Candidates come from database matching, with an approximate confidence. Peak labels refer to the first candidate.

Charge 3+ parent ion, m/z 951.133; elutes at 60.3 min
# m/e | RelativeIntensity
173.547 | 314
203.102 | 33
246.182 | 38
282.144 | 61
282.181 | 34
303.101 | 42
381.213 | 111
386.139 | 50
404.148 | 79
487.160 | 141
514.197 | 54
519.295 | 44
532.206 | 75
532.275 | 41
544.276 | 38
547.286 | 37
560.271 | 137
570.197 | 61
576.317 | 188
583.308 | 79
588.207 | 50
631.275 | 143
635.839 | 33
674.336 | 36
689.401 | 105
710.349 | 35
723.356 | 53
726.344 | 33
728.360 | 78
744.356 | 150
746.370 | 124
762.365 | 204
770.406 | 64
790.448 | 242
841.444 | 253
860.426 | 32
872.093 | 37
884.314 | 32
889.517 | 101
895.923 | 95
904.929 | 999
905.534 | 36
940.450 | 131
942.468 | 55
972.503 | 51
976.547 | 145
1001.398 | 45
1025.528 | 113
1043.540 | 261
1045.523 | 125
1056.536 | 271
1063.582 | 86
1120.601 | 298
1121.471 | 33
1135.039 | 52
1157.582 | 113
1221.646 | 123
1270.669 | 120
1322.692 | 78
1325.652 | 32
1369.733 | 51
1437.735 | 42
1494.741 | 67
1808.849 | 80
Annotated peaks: y2 246.18 | y4 519.30 | y5 576.32 | y6 689.40 | y7 790.45 | y8 889.52 | y9 976.55 | y10 1063.58 | y11 1120.60 | y12 1221.65 | y13 1322.69 | y14 1437.74 | y15 1494.74 | y18 1808.85 | y18^2+ 904.93 | y19^2+ 940.45 | y22^2+ 1135.04 | b2 203.10 | b6 583.31 | b7 746.37 | b9 972.50 | b10 1043.54 | y18-H2O^2+ 895.92 | b3-H2O 282.14 | b7-H2O 728.36 | b10-H2O 1025.53 | internal LAP 282.18 | internal PPSV 381.21 | internal PGC(cam)GD 487.16 | internal PPSVY 544.28 | internal PSVYP(ox) 560.27 | internal PGC(cam)GDT 588.21
Putative peptide: TTPPSVYP(ox)LAPGC(cam)GDTTGSSVTLGC(cam)LVK
Probability: 0.65
Precursor neutral mass: 2850.377 Da

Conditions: Material from Mus musculus was analysed. The proteins were cleaved with trypsin. Precursors were fragmented using HCD; instrument: Orbitrap Fusion Lumos.